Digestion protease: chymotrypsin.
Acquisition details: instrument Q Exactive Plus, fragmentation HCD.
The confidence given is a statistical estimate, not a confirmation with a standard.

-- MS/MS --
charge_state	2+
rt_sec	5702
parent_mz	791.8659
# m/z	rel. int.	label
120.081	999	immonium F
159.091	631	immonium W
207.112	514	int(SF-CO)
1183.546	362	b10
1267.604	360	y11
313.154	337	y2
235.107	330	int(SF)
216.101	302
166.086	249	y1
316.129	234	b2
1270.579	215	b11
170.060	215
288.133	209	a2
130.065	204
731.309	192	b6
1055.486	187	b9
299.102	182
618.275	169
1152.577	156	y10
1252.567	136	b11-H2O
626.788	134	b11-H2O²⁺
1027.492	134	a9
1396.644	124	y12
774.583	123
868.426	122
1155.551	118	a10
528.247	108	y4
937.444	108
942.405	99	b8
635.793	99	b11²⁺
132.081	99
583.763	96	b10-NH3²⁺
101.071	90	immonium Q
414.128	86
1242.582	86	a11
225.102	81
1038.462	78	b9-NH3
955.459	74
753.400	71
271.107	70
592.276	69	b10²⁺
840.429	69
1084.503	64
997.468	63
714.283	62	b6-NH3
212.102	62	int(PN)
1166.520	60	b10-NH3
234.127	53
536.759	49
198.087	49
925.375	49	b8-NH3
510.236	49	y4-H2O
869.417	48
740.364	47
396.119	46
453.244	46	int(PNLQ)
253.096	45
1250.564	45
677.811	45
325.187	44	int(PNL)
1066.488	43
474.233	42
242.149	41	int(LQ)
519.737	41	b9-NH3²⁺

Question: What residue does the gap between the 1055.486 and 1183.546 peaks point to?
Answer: It works out to 128.060, which fits glutamine (Q) (residue mass 128.059).

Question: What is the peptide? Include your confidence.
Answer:
1) WEDGSRPNLQSFF: confident

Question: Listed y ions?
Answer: y1, y2, y4, y10, y11 and y12.

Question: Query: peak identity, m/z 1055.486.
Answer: You are looking at b9 at m/z 1055.486, which corresponds to the first 9 residues (WEDGSRPNL), charge 1+.

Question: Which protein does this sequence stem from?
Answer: Ganglioside-induced differentiation-associated protein 1-like 1 (GDAP1L1, Q96MZ0), residues 290 to 302.

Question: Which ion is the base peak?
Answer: m/z 120.081 is labelled immonium F, which refers to the immonium ion of phenylalanine.